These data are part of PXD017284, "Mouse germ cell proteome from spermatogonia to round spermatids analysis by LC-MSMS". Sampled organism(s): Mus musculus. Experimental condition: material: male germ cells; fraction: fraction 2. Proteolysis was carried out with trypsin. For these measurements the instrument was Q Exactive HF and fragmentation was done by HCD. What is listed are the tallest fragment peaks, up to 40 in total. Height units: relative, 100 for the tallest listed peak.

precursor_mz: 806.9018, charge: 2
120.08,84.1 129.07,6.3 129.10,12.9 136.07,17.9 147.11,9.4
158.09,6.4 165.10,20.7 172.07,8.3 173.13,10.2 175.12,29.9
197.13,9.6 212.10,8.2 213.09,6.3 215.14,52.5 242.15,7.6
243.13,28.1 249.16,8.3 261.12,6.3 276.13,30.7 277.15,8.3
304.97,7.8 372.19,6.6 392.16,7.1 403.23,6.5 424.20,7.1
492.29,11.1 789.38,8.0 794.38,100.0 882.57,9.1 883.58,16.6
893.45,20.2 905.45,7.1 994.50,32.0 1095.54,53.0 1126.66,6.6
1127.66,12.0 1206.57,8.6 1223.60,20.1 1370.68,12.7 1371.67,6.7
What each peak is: y1 = 175.12, y3 = 403.23, y6 = 794.38, y7 = 893.45, y8 = 994.50, y9 = 1095.54, y10 = 1223.60, y11 = 1370.68, b2 = 243.13, y1-NH3 = 158.09, y10-NH3 = 1206.57, b3-H2O = 372.19, a2 = 215.14, int. VP = 197.13, int. PY = 261.12, int. FQ = 276.13, int. PYM = 392.16, immonium F = 120.08, immonium Y = 136.07
What it could be:
  EIFQTTVPYMVER: 99%
Modifications: none
Elemental formula: C73H113N17O22S
Precursor error: -4.7 ppm
Share of listed intensity explained: 73%
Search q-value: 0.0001
Precursor neutral mass: 1611.789 Da